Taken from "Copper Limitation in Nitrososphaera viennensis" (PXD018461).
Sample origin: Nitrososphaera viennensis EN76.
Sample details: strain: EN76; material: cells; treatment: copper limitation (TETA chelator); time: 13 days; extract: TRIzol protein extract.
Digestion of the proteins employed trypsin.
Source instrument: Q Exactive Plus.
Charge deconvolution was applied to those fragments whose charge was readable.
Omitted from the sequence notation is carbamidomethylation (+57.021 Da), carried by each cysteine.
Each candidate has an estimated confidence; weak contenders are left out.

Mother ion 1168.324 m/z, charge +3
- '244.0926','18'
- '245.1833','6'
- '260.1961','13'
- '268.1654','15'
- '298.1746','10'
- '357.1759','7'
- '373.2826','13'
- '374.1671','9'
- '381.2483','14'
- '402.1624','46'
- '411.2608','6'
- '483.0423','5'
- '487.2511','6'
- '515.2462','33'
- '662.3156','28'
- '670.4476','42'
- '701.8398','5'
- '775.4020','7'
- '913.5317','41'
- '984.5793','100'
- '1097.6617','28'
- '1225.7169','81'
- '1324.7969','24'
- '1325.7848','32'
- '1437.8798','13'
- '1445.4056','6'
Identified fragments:
260.1961  y2
373.2826  y3
670.4476  y6
913.5317  y8
984.5793  y9
1097.6617  y10
1225.7169  y11
1324.7969  y12
1437.8798  y13
402.1624  b4
515.2462  b5
662.3156  b6
775.4020  b7
374.1671  a4
487.2511  a5
244.0926  int(NE)
298.1746  int(PTV)
357.1759  int(NEI)
411.2608  int(PTVI)
Leading candidate: ASNEIFIGKKPLMTYVTATLVQLANEPTVIIK (0.90)
Intensity explained: 86% | Backbone bonds with an ion: 13 of 31 | From protein: DNA/RNA-binding protein Alba (albA, A0A060HMU9) | Residues: 13-44 | Organism: Nitrososphaera viennensis